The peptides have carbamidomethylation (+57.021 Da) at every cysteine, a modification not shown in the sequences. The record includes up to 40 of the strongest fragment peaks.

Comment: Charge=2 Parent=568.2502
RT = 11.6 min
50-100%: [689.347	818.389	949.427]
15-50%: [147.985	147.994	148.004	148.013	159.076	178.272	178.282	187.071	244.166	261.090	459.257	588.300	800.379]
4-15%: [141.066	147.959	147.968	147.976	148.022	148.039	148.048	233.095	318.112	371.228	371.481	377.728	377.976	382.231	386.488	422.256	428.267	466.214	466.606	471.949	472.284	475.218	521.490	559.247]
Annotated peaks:
244.166,y2 +PK
459.257,y4 +SQ
588.300,y5 +E
689.347,y6 +T
818.389,y7 +E
949.427,y8 +M
475.218,y8^2+
187.071,b2 +GE
318.112,b3 +M
800.379,y7-H2O
466.214,y8-H2O^2+
159.076,a2
559.247,p-H2O^2+
233.095,internal EM-CO
261.090,internal EM
Likeliest peptide: GEMETESQPK
Estimated confidence: 0.99
Other contenders: none
Error: -0.4 ppm; Matched intensity: 57%; Backbone bonds with an ion: 6 of 9; Protein match: PABIR family member 2 (PABIR2, Q7Z309); Position in protein: 168-177; Residues whose order the peaks leave open: G1-E2, S7-Q8, P9-K10

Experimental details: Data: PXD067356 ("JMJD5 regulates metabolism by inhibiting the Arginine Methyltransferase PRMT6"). Organisms in this study: Homo sapiens and Mus musculus. Sample details: genotype: JMJD5 catalytically dead mutant. enzyme=trypsin. The instrument in this experiment was Orbitrap Fusion Lumos; ions were fragmented by HCD.